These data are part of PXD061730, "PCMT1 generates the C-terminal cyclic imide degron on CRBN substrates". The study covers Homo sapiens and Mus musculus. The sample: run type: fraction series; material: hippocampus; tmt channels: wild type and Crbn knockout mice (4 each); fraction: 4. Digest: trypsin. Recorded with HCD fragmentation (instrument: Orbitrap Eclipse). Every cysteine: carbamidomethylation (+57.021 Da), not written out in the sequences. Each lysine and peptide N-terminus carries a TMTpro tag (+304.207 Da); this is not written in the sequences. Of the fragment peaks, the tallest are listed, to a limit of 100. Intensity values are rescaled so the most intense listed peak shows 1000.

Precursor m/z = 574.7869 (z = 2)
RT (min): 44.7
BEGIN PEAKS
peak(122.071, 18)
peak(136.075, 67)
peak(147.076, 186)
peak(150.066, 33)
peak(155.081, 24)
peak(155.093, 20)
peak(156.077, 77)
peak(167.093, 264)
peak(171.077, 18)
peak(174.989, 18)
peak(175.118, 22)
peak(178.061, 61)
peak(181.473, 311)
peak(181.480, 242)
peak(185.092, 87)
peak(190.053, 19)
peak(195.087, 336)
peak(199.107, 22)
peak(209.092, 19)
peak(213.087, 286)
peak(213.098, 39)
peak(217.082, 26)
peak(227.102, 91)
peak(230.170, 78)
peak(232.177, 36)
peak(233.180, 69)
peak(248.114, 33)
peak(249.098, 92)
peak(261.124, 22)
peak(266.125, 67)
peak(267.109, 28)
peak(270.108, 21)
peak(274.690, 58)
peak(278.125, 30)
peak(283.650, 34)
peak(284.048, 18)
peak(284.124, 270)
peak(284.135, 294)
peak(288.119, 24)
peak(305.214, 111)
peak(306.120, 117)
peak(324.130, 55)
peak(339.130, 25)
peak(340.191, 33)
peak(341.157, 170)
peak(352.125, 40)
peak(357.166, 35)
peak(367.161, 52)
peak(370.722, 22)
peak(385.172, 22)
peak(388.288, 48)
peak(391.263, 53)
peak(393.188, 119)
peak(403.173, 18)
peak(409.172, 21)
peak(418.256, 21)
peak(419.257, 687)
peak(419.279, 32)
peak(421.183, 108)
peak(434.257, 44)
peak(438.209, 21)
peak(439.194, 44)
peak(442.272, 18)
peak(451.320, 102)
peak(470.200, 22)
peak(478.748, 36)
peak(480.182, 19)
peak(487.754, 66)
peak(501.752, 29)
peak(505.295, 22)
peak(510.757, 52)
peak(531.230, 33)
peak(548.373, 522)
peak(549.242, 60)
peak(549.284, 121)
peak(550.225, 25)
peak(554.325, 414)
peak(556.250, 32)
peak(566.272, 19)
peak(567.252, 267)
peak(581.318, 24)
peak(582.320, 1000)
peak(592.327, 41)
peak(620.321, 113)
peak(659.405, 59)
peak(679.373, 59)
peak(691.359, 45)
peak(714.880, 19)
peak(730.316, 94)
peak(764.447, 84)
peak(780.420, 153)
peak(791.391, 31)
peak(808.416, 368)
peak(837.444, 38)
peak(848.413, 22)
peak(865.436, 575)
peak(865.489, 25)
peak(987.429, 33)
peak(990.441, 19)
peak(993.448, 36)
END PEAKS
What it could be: {"NYPEGHQ": "high, 99%"}
Modified residues: only the fixed ones
Monoisotopic mass: 1147.5583 Da
Precursor error: +0.8 ppm
Share of listed intensity explained: 60%
Cleavages seen: 6 of 6
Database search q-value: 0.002
Protein match: NADH dehydrogenase [ubiquinone] flavoprotein 2, mitochondrial (Ndufv2, Q9D6J6)
Location: 68-74
Termini: one end was not made by the enzyme
Interpreted peaks:
b2 582.320
b1 419.257
b5 865.436
a2 554.325
b4 808.416
internal GH 195.087
y2 284.135
internal PEG 284.124
y5 567.252
internal GH-CO 167.093
y1 147.076
y3 341.157
a4 780.420
intact tag 305.214
internal PEGH 421.183
y6 730.316
internal PE 227.102
y2-H2O 266.125
imm. Y 136.075
y5-H2O 549.242
b3 679.373
y3-NH3 324.130
a1 391.263
a5 837.444
b4-NH3 791.391
b6^2 501.752
y2-NH3 267.109
y5-NH3 550.225
y4 470.200
internal PE-CO 199.107
internal YP 261.124
b5-NH3 848.413
parent-NH3^2 566.272
internal PE-H2O 209.092